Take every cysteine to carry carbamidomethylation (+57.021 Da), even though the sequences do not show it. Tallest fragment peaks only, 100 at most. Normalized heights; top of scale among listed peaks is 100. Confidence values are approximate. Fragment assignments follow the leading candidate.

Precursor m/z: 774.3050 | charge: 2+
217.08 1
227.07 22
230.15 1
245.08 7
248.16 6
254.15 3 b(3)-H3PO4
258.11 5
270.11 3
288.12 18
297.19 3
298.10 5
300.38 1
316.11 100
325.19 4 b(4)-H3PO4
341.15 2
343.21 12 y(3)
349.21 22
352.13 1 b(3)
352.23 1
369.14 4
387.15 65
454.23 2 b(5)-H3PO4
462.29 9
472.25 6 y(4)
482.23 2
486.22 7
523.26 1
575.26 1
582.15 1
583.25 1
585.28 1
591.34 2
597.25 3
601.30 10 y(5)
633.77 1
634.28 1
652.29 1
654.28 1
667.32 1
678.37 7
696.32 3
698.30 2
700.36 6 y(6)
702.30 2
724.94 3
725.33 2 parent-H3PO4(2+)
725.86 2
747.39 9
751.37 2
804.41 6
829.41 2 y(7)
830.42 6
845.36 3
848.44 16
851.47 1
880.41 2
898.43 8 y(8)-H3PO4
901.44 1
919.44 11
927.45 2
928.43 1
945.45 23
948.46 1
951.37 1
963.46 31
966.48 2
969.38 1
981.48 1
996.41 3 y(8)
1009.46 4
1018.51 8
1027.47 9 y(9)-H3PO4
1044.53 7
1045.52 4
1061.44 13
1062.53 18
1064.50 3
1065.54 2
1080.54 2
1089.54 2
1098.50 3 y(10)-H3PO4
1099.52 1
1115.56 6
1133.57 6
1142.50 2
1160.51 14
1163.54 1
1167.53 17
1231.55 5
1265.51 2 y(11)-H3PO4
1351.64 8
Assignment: ALS(ph)AES(ph)EVEEPAR
Match probability: 0.90
Elemental formula: C57H96N16O30P2 | Calculated monoisotopic mass: 1546.5953 Da | Neutral mass: 1546.595 Da

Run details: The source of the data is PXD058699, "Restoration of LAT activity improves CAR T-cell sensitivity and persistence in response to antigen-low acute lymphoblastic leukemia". The sample analysed here came from Homo sapiens. SDS/TCEP lysis, SP3 digestion with Lys-C/trypsin, TiO2 then Fe-NTA phosphopeptide enrichment, high-pH C18 fractionation into 12 concatenated fractions; SILAC (light/medium/heavy) analysed on Q Exactive HF-X. Proteins were subjected to digestion with trypsin. For these measurements the instrument was Q Exactive HF-X. Fragment peaks have been charge-reduced to 1+ wherever their charge could be determined.